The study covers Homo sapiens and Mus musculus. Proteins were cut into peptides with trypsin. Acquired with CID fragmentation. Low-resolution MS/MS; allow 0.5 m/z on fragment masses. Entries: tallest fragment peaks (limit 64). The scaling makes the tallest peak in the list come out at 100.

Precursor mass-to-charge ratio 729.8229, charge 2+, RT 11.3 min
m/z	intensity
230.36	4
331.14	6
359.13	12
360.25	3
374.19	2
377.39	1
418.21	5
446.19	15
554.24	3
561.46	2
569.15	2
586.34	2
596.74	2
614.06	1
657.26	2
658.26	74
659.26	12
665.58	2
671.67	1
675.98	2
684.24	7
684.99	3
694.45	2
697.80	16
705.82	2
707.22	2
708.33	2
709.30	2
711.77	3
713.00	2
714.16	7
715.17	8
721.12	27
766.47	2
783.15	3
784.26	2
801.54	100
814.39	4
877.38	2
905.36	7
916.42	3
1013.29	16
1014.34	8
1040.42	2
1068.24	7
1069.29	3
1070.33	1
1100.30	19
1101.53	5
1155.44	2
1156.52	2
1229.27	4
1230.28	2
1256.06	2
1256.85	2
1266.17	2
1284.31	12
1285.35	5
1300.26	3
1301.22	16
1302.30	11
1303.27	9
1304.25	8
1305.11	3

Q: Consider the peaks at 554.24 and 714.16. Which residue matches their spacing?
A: The spacing comes out at 159.92. That corresponds to cysteine (C) with carbamidomethylation, residue mass 160.03.

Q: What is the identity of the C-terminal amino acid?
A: Residue: arginine (R).

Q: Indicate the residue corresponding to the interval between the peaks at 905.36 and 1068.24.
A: The peaks are 162.88 apart, matching tyrosine (Y) with residue mass 163.06.

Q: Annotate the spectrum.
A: 554.24 [y4], 714.16 [y5], 1013.29 [y8], 1100.30 [y9], 359.13 [b1], 446.19 [b2], 658.26 [b4], 905.36 [b6], 1068.24 [b7], 1155.44 [b8], 1284.31 [b9], 783.15 [y6-H2O], 331.14 [a1], 418.21 [a2], 877.38 [a6], 1040.42 [a7], 360.25 [b1 isotope], 659.26 [b4 isotope], 1014.34 [y8 isotope], 1069.29 [b7 isotope], 1156.52 [b8 isotope], 1285.35 [b9 isotope]

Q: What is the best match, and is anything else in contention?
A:
* [+229.1629]-ESPDSC[+57.0215]YSER (99%)

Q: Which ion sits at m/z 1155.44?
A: Ion b8 is the peak at m/z 1155.44: the first 8 residues (ESPDSCYS), charge 1+.